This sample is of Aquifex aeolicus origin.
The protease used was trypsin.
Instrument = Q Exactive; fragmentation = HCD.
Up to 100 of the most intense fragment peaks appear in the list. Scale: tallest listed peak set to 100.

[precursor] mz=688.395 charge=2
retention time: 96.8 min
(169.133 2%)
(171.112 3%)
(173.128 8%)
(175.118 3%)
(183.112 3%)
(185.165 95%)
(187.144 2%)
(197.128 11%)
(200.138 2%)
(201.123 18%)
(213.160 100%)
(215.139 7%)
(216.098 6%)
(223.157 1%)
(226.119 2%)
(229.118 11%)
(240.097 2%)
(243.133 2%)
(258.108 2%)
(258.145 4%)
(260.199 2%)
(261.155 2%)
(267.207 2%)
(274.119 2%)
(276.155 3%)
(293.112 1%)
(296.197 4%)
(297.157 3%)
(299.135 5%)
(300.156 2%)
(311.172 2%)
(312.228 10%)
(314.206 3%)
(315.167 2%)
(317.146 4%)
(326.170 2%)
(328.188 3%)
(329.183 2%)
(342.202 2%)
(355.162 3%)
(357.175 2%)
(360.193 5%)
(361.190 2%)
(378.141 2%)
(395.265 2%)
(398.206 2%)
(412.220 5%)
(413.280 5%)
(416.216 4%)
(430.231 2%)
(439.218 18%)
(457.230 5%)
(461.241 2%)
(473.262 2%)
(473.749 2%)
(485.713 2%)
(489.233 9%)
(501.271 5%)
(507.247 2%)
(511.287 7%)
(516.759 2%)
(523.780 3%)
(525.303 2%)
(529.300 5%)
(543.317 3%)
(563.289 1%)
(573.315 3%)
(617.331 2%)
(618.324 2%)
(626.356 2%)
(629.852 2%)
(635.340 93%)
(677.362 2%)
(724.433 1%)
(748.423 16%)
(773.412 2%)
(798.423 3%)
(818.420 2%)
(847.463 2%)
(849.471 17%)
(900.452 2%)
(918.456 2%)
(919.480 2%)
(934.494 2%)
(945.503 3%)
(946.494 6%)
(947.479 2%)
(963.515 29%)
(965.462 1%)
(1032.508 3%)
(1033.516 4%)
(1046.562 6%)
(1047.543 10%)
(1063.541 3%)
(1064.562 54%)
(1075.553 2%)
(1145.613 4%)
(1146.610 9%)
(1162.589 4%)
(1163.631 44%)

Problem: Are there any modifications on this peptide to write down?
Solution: The answer is no.

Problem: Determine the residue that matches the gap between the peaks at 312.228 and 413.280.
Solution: The observed gap, 101.052, agrees with the residue mass of threonine (T), 101.048.

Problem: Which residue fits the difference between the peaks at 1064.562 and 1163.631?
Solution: The two peaks differ by 99.069; this matches valine (V), residue mass 99.068.

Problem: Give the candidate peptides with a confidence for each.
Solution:
#1 VIVTNTLPVYEK (very high)

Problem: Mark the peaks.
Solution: 213.160 [b2], 185.165 [a2], 635.340 [y5], 1064.562 [y9], 1163.631 [y10], 963.515 [y8], 439.218 [y3], 201.123 [int. VT], 849.471 [y7], 748.423 [y6], 197.128 [int. PV], 312.228 [b3], 1047.543 [y9-NH3], 1146.610 [y10-NH3], 489.233 [int. PVYE], 173.128 [int. VT-CO], 215.139 [int. TL], 216.098 [int. TN], 946.494 [y8-NH3], 360.193 [int. PVY], 299.135 [int. TNT-H2O], 413.280 [b4], 317.146 [int. TNT], 258.145 [y2-H2O], 1145.613 [y10-H2O], 416.216 [int. VTNT], 296.197 [int. IVT-H2O], 276.155 [y2], 945.503 [y8-H2O], 183.112 [int. VT-H2O], 297.157 [int. VTN-H2O], 314.206 [int. IVT], 573.315 [y10-H2O++], 523.780 [y9-H2O++], 169.133 [int. PV-CO], 617.331 [y5-H2O], 315.167 [int. VTN], 311.172 [int. NTL-H2O], 430.231 [int. TNTL], 187.144 [int. TL-CO], 329.183 [int. NTL], 473.749 [y8-NH3++], 395.265 [b4-H2O], 629.852 [y11-H2O++], 293.112 [int. YE]